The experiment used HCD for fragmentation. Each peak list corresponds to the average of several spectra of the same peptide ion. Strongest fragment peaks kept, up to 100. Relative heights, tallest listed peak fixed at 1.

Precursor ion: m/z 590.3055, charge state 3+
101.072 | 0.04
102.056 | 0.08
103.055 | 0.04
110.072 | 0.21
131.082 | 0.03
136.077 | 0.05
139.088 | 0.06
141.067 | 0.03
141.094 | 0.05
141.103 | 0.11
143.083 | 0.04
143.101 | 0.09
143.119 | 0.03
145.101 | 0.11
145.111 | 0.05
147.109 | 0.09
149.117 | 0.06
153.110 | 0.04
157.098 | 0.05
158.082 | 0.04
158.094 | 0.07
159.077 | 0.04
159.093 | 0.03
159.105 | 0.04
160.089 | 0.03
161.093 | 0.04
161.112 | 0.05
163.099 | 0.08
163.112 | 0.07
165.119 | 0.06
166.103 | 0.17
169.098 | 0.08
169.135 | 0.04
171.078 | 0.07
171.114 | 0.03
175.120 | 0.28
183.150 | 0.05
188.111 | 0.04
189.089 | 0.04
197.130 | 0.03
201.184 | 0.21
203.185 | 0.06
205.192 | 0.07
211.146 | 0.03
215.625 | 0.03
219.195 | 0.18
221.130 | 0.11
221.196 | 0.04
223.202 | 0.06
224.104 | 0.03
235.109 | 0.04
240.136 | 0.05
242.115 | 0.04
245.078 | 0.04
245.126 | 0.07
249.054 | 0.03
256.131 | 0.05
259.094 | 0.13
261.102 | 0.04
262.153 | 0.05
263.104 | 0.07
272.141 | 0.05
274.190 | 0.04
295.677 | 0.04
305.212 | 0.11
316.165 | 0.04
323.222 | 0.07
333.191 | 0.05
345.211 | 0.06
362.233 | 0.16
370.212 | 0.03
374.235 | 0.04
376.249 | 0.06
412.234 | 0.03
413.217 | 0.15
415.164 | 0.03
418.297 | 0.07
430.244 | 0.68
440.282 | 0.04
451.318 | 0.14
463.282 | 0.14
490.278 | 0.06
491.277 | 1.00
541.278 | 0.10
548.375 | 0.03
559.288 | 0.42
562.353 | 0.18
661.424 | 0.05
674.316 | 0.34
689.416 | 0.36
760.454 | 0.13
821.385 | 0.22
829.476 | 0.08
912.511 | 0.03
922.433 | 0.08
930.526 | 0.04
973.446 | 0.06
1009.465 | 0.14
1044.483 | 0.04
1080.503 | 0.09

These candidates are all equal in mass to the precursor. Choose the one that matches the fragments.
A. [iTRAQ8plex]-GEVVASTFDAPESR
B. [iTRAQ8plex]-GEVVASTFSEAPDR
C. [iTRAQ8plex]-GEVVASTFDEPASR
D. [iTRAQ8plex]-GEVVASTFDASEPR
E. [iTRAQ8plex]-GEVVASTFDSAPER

[iTRAQ8plex]-GEVVASTFDEPASR, option C. b and y ions matched in the spectrum: 12 for A, 10 for B, 15 for C, 11 for D and 11 for E.

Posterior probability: 0.99
Fragment assignments: 491.277 b2, 430.244 y4, 559.288 y5, 689.416 b4, 674.316 y6, 175.120 y1, 821.385 y7, 562.353 a3, 362.233 b1, 413.217 y4-NH3, 463.282 a2, 1009.465 y9, 760.454 b5, 305.212 intact tag, 141.103 int PA-CO, 541.278 y5-H2O, 1080.503 y10, 829.476 b6-H2O, 102.056 Imm-E, 169.098 int PA, 922.433 y8, 158.094 y1-NH3, 245.126 y2-NH3, 171.078 int ST-H2O, 263.104 int FD, 333.191 y3, 262.153 y2, 661.424 a4, 256.131 int PAS, 245.078 int DE, 159.077 int AS, 189.089 int ST, 235.109 int FD-CO, 161.093 int ST-CO, 930.526 b7-H2O, 316.165 y3-NH3, 171.114 int VA, 412.234 y4-H2O, 131.082 int AS-CO, 215.625 y4++, 141.067 int AS-H2O, 143.119 int VA-CO